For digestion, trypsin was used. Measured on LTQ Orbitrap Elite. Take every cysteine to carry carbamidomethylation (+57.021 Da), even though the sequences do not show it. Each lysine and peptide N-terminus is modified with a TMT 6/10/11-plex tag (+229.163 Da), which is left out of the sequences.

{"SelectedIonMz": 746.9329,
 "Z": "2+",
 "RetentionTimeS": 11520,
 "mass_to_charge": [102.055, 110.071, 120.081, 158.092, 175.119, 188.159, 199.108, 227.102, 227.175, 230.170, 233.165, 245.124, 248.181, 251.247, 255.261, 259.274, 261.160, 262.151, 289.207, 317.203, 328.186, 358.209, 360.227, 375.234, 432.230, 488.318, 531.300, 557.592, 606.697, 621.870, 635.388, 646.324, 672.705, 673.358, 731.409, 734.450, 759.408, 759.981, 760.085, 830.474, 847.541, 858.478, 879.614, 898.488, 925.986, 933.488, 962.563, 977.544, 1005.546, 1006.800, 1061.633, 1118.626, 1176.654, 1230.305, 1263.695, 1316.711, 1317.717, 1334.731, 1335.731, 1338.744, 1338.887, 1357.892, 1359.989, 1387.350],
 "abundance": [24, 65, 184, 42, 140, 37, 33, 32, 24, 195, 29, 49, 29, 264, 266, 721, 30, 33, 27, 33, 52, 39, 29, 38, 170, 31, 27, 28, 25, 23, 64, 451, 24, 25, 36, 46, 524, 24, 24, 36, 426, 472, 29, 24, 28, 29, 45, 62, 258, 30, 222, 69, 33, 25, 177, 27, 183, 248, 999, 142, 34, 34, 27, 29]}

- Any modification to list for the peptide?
  Modifications to report: none.

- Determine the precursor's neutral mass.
  Applying (m/z − 1.00728) × 2 yields 1491.851 Da.

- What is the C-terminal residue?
  It is arginine (R).

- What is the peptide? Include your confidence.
  SDVDLVFLLSR (99%)

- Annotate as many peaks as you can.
  y1 at 175.12 | y2 at 262.15 | y3 at 375.23 | y4 at 488.32 | y5 at 635.39 | y6 at 734.45 | y7 at 847.54 | y8 at 962.56 | y9 at 1061.63 | y10 at 1176.65 | b1 at 317.20 | b2 at 432.23 | b3 at 531.30 | b4 at 646.32 | b5 at 759.41 | b6 at 858.48 | b7 at 1005.55 | b8 at 1118.63 | y1-17 at 158.09 | y2-17 at 245.12 | y3-17 at 358.21 | a1 at 289.21 | a5 at 731.41 | a7 at 977.54 | int. LL at 227.18 | int. FL-28 at 233.17 | int. FL at 261.16 | int. VDL at 328.19 | int. LVF at 360.23 | immonium F at 120.08 | whole tag at 230.17

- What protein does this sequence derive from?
  2'-5'-oligoadenylate synthetase (MGAL_10B089583, A0A8B6CDF9), residues 75 to 85.

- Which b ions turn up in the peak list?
  b1, b2, b3, b4, b5, b6, b7 and b8.